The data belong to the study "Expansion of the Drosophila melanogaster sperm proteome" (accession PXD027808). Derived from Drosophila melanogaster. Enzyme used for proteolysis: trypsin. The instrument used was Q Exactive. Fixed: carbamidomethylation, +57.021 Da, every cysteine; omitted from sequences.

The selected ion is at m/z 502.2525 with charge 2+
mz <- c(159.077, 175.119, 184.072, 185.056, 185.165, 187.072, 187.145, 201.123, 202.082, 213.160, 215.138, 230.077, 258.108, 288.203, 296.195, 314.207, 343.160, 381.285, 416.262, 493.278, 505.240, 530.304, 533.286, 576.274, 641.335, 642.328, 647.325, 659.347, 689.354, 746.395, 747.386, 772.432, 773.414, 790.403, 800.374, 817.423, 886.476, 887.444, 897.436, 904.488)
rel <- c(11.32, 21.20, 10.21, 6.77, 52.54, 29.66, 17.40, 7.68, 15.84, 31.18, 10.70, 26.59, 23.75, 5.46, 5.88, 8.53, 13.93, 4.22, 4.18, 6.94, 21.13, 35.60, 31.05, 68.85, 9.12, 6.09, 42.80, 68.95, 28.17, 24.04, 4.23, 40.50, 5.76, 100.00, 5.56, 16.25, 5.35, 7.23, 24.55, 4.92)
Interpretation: DAAVNPNFR
Assignment confidence: 99%
Modified residues: none; Explained intensity: 23%; Bonds covered: 5 of 8; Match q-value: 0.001; Protein: Male fertility factor kl3 (kl-3, A8Y5B7); Neutral mass: 1002.490 Da; Residues the ladder does not order: D1-A2, P6-F8
Explained peaks: 159.077 a2 | 175.119 y1 | 187.072 b2 | 258.108 b3 | 533.286 y4 | 647.325 y5 | 746.395 y6 | 817.423 y7
Likely interfering peptide: NDLENQLR, 2+, precursor 501.25. Ions: 230.077 b2 | 288.203 y2 | 343.160 b3 | 416.262 y3 | 530.304 y4 | 659.347 y5 | 772.432 y6